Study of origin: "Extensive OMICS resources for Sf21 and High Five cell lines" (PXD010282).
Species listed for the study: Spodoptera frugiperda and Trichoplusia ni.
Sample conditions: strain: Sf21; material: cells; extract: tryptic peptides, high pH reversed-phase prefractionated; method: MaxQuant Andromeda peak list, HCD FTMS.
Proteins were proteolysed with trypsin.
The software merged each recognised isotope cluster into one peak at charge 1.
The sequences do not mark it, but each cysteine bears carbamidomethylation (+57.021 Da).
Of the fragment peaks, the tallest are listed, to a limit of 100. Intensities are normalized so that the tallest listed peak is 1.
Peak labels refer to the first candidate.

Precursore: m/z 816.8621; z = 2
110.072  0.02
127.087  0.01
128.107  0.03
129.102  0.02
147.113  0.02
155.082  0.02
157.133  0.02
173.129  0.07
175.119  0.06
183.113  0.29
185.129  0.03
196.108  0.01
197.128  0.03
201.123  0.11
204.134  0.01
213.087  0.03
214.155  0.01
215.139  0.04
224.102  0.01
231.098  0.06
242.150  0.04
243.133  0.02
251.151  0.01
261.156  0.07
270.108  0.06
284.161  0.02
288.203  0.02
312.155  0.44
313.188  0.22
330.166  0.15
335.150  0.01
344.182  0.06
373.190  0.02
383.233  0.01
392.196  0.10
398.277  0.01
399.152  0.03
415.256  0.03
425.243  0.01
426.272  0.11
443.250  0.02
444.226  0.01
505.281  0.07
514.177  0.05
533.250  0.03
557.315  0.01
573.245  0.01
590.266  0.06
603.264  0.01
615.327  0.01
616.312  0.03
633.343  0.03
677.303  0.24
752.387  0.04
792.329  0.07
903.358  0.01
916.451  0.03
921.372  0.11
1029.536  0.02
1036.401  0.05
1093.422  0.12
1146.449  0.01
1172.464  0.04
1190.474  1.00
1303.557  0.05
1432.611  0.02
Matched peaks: 127.087 [internal-PG-CO]; 155.082 [internal-PG]; 173.129 [a(2)+]; 175.119 [y(1)+]; 183.113 [b(2)-H2O+]; 201.123 [b(2)+]; 215.139 [internal-EL-CO]; 243.133 [internal-EL]; 270.108 [internal-PGD]; 312.155 [b(3)-H2O+]; 330.166 [b(3)+]; 335.150 [y(2)+]; 399.152 [internal-PGDE]; 415.256 [a(4)+]; 425.243 [b(4)-H2O+]; 443.250 [b(4)+]; 514.177 [internal-PGDED]; 533.250 [y(4)+]; 573.245 [y(5)-NH3+]; 590.266 [y(5)+]; 677.303 [y(6)+]; 792.329 [y(7)+]; 903.358 [y(8)-H2O+]; 921.372 [y(8)+]; 1036.401 [y(9)+]; 1093.422 [y(10)+]; 1172.464 [y(11)-H2O+]; 1190.474 [y(11)+]; 1303.557 [y(12)+]; 1432.611 [y(13)+]
Best candidate: ISELPGDEDSGPTCR 0.85
PTMs: only the fixed ones
Formula: C65H105N19O28S
Observed mass: 1631.710 Da
Residues the ladder does not order: I1-S2, P12-T13